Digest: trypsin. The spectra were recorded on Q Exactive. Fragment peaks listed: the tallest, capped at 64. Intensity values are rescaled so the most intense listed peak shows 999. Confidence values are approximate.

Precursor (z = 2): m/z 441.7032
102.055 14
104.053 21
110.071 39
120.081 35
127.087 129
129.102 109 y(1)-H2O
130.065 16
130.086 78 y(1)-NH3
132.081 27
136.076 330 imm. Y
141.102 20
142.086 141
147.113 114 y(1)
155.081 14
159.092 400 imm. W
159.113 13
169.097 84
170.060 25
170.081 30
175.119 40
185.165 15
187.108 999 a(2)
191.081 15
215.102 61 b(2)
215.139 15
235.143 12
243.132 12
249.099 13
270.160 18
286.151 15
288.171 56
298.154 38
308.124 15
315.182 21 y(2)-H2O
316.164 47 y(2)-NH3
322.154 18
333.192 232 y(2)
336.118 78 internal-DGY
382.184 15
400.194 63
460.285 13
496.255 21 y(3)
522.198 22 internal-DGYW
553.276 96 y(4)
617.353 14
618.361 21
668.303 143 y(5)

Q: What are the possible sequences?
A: DVDGYWK 0.99